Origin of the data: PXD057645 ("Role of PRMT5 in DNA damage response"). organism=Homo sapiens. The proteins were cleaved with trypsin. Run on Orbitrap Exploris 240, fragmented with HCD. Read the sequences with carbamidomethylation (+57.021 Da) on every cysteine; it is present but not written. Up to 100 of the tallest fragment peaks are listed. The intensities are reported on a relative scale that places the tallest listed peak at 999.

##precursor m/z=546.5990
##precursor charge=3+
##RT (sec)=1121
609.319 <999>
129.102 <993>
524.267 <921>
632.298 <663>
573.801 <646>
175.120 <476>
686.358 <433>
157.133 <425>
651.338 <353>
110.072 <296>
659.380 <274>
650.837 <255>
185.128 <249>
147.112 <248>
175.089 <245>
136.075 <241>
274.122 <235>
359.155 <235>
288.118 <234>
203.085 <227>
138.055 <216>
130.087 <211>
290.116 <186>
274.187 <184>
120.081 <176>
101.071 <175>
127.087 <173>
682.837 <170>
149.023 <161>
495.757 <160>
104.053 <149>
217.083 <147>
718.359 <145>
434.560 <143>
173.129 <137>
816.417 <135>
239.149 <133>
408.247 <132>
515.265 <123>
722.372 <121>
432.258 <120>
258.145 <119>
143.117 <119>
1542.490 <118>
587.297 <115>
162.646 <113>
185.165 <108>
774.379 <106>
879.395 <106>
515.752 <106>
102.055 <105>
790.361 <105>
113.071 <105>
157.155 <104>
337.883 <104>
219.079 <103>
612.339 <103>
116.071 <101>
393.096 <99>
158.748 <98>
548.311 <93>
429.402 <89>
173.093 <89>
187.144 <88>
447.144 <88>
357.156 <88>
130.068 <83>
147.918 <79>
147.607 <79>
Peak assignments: [(175.120, "y1"), (495.757, "y11++"), (524.267, "y12++"), (573.801, "y13++"), (609.319, "y14++"), (682.837, "y15++"), (718.359, "y16++"), (203.085, "b2"), (274.122, "b3"), (515.265, "y12-H2O++"), (515.752, "y12-NH3++"), (650.837, "y15-CH4SO++"), (686.358, "y16-CH4SO++"), (357.156, "b4-CH4SO"), (175.089, "a2"), (290.116, "AAM(ox) internal"), (104.053, "M immonium"), (651.338, "y15-CH4SO++ 13C")]
Match: MAAM(ox)AVGGAGGSRVSSGR, probability 90%
PTMs: oxidation on M4
Molecular formula: C63H112N24O23S2
Theoretical neutral mass: 1636.7774 Da
Mass error: -1.3 ppm
Bonds covered: 7 of 17
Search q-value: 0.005
From protein: Protein arginine N-methyltransferase 5 (PRMT5, O14744)
Organism: Homo sapiens
Precursor neutral mass: 1636.775 Da
Residues whose order the peaks leave open: M1-A2, G8-G17